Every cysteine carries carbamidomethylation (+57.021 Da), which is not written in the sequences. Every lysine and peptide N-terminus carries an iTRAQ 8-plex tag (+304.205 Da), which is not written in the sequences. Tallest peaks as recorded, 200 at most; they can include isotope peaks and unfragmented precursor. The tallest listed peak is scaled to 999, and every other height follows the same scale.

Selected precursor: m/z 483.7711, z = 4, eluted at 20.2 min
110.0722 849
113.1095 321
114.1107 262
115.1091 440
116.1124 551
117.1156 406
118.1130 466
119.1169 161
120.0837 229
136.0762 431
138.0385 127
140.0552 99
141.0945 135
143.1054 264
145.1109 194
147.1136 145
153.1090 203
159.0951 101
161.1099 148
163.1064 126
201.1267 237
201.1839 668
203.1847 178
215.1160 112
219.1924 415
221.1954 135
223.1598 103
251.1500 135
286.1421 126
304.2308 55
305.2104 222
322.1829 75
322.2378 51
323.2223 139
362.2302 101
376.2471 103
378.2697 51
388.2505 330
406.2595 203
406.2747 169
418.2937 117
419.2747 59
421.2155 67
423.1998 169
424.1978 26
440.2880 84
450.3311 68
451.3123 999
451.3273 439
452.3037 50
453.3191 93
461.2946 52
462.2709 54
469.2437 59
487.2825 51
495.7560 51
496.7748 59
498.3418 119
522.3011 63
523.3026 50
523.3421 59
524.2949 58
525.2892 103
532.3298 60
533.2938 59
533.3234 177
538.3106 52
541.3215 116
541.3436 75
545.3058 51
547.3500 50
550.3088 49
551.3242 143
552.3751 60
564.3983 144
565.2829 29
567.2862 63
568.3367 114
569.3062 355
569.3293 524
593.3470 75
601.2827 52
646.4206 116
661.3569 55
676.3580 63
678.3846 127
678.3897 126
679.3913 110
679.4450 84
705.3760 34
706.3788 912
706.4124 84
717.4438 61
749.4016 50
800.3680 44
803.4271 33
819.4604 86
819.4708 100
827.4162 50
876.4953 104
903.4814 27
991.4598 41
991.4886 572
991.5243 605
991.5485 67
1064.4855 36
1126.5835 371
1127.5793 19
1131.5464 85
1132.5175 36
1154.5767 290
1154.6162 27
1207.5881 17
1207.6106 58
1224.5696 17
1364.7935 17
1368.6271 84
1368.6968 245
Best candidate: TYHIGDYVDIK
Estimated confidence: very high
Elemental formula: C75[13C]14H138N20[15N]2O25 | Calculated monoisotopic mass: 1931.0614 Da | Precursor error: -3.1 ppm | Backbone bonds with an ion: 9 of 10 | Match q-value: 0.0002 | Residues the ladder does not order: V8-D9
Peak identities:
- 110.0722: imm. H
- 113.1095: reporter ion
- 114.1107: reporter ion
- 115.1091: reporter ion
- 116.1124: reporter ion
- 117.1156: reporter ion
- 118.1130: reporter ion
- 119.1169: reporter ion
- 136.0762: imm. Y
- 286.1421: internal IGD
- 305.2104: intact tag
- 378.2697: a1
- 406.2595: b1
- 423.1998: internal HIGD
- 451.3123: y1
- 462.2709: y5-18^2
- 541.3215: a2
- 551.3242: b2-18
- 564.3983: y2
- 569.3293: b2
- 678.3897: a3
- 679.3913: a3 M+1
- 706.3788: b3
- 819.4708: b4
- 876.4953: b5
- 991.5243: b6
- 1126.5835: a7
- 1127.5793: a7 M+1
- 1154.5767: b7
- 1368.6968: b9

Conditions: The sample was sourced from Arachis hypogaea. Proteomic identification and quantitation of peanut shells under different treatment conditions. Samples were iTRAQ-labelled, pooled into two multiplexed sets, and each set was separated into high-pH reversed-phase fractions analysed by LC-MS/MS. Proteins were digested with trypsin. MS instrument: TripleTOF 5600.